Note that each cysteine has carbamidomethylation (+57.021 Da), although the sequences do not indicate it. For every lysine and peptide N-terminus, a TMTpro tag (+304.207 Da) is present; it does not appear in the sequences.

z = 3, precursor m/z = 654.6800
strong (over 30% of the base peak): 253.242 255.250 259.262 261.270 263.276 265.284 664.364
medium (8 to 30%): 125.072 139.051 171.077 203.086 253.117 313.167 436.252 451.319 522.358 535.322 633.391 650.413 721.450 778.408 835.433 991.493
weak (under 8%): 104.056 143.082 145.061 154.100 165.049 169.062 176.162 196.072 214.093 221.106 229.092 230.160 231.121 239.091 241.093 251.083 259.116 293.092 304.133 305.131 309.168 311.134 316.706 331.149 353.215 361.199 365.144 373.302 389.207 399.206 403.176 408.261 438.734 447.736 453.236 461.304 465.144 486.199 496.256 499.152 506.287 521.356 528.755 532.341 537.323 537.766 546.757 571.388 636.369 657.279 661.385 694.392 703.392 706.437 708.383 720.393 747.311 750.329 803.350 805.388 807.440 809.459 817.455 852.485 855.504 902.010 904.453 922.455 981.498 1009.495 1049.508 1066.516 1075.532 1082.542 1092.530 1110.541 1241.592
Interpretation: MVEGGGSSTMAQAK, probability 0.99
Mods: only the fixed ones; Error: -1.3 ppm; Share of listed intensity explained: 25%; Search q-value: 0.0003; Organism: Cricetulus griseus; Cleavage: one end was not made by the enzyme
Peak assignments:
304.133 int. TMA
408.261 a1
436.252 b1
451.319 y1
522.358 y2
535.322 b2
633.391 y3-NH3
636.369 a3
650.413 y3
664.364 b3
721.450 y4
778.408 b5
835.433 b6
852.485 y5
904.453 b7-H2O
922.455 b7
981.498 a8
991.493 b8-H2O
1009.495 b8
1082.542 a9
1092.530 b9-H2O
1110.541 b9
1241.592 b10

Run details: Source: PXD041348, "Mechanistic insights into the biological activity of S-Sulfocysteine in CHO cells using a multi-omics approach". Sampled organism(s): Cricetulus griseus. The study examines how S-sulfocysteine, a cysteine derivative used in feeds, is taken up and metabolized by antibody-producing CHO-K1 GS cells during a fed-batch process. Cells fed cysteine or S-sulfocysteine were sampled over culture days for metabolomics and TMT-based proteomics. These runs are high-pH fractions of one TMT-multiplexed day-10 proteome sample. Sample details: run type: fraction series; strain: CHO-K1 GS; material: cells; extract: tryptic peptides, high pH reversed-phase fraction; fraction: fraction 3. For digestion, trypsin was used. Recorded on timsTOF Pro.